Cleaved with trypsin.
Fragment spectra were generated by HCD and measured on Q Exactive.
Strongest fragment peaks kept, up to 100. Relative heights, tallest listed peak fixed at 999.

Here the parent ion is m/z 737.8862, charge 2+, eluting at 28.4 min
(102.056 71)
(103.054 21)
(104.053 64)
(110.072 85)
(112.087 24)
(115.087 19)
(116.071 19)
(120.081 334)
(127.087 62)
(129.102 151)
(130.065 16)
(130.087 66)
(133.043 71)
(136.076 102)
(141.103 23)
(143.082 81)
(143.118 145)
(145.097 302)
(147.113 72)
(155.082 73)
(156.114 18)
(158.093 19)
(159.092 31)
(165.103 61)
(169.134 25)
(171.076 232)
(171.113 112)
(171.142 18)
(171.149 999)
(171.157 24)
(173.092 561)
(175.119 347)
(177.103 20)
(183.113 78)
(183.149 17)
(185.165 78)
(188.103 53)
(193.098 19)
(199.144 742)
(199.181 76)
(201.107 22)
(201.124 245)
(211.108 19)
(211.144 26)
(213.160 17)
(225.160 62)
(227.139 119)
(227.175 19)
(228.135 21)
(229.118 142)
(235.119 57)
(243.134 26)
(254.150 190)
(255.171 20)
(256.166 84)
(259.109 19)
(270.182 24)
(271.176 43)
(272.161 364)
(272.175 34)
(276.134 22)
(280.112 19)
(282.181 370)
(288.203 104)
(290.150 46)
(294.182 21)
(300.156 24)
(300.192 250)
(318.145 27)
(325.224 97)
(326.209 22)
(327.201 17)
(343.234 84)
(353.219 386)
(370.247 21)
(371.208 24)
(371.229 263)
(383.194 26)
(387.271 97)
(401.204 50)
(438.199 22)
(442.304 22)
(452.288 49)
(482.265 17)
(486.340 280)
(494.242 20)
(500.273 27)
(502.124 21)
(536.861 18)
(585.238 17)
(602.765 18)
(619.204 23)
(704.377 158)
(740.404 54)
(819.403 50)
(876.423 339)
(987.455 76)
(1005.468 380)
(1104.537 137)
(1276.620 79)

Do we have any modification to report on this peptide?
No.

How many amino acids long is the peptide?
14 residues long.

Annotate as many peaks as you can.
175.12 (y1), 288.20 (y2), 387.27 (y3), 486.34 (y4), 704.38 (y6), 819.40 (y7), 876.42 (y8), 1005.47 (y9), 1104.54 (y10), 1276.62 (y12), 199.14 (b2), 300.19 (b3), 371.23 (b4), 158.09 (y1-NH3), 271.18 (y2-NH3), 370.25 (y3-NH3), 401.20 (y7-H2O++), 987.46 (y9-H2O), 282.18 (b3-H2O), 353.22 (b4-H2O), 452.29 (b5-H2O), 171.15 (a2), 343.23 (a4), 143.12 (int AV-CO), 145.10 (int TA-CO), 155.08 (int TA-H2O), 171.11 (int AV), 173.09 (int TA), 183.11 (int VT-H2O), 185.17 (int VL-CO), 201.12 (int VT), 211.11 (int VE-H2O), 213.16 (int VL), 229.12 (int VE), 254.15 (int VTA-H2O), 272.16 (int VTA), 300.16 (int AVE), 102.06 (immonium E), 112.09 (immonium R-NH3)

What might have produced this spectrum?
- VVTAVEGDCDVVLR: 0.99

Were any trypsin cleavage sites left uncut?
There are none.

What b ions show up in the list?
b2, b3 and b4.

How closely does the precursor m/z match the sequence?
With a calculated m/z of 737.8821, the error comes to +5.5 ppm.

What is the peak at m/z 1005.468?
Ion: y9. m/z: 1005.468. Corresponds to the last 9 residues (EGDCDVVLR), charge 1+.